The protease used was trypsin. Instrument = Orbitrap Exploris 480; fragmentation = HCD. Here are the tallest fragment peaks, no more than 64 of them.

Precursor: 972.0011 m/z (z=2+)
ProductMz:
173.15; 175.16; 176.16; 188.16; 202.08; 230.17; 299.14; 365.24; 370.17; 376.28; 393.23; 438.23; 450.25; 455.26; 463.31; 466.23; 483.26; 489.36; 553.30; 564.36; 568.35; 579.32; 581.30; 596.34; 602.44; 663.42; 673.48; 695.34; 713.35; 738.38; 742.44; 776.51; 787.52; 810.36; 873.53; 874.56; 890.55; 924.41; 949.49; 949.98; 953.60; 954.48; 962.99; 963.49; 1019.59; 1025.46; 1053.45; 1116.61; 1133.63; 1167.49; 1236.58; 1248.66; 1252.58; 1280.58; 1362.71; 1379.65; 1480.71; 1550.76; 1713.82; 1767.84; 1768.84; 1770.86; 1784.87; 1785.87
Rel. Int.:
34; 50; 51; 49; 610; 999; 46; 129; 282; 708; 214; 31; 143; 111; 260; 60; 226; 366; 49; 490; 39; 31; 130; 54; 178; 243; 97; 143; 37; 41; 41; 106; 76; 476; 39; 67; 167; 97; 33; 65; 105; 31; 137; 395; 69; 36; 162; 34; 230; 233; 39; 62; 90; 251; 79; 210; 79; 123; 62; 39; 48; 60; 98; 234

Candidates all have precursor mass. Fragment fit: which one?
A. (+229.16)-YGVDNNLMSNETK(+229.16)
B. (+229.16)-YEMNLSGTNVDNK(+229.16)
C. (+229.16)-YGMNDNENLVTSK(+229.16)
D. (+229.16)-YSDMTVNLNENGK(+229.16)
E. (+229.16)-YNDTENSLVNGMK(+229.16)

Candidate C: (+229.16)-YGMNDNENLVTSK(+229.16). Totals of matched b and y ions: 4 for A, 3 for B, 21 for C, 4 for D and 6 for E.

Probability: 0.99
Identified fragments: 376.28 -> y1, 463.31 -> y2, 564.36 -> y3, 663.42 -> y4, 776.51 -> y5, 890.55 -> y6, 1019.59 -> y7, 1133.63 -> y8, 1248.66 -> y9, 1362.71 -> y10, 1550.76 -> y12, 393.23 -> b1, 450.25 -> b2, 581.30 -> b3, 695.34 -> b4, 810.36 -> b5, 924.41 -> b6, 1053.45 -> b7, 1167.49 -> b8, 1280.58 -> b9, 1379.65 -> b10, 873.53 -> y6-NH3, 1116.61 -> y8-NH3, 365.24 -> a1, 553.30 -> a3, 1025.46 -> a7, 1252.58 -> a9, 962.99 -> parent-H2O^2, 963.49 -> parent-NH3^2, 230.17 -> tag ion